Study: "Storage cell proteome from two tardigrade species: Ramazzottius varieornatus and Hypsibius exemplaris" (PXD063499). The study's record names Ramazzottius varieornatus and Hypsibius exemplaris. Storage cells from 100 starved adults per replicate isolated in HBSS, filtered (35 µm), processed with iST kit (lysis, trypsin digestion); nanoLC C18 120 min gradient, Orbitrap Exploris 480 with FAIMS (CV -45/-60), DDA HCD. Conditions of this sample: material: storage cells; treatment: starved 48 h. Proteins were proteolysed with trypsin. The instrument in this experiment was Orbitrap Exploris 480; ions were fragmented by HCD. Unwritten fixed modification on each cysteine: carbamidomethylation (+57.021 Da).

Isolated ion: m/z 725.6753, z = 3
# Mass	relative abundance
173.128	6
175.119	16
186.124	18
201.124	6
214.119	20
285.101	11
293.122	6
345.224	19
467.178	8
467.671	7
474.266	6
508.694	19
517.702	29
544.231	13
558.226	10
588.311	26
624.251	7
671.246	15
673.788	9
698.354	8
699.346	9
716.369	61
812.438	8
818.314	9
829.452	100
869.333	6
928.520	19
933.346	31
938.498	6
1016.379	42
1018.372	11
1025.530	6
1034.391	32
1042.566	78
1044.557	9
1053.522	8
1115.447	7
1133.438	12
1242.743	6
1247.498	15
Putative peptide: M(+15.99)HGVDDFDTVNVLQNEGIR (very strong)
Mods: oxidation on M1
Chemical formula: C91H143N27O33S
Monoisotopic mass: 2174.0062 Da
Mass error: -1.0 ppm
Backbone bonds with an ion: 13 of 18
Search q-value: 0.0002
Source protein: Glutaredoxin-related protein 5, mitochondrial (RvY_03275-1, A0A1D1UMJ3)
Organism: Ramazzottius varieornatus
Precursor neutral mass: 2174.004 Da
Stretches of unproven order: M1-H2, G3-D6, G17-I18
Annotated peaks: int TV-CO = 173.128, y1+ = 175.119, int VN-CO = 186.124, int TV = 201.124, int VN = 214.119, b2+ = 285.101, y3+ = 345.224, b8++ = 467.178, y4+ = 474.266, b9-H2O++ = 508.694, b9++ = 517.702, b10-H2O++ = 558.226, y5+ = 588.311, b11++ = 624.251, b6+ = 671.246, b12++ = 673.788, y6-H2O+ = 698.354, y6-NH3+ = 699.346, y6+ = 716.369, b7+ = 818.314, y7+ = 829.452, y8+ = 928.520, b8+ = 933.346, b9-H2O+ = 1016.379, y9-NH3+ = 1025.530, b9+ = 1034.391, y9+ = 1042.566, b10-H2O+ = 1115.447, b11+ = 1247.498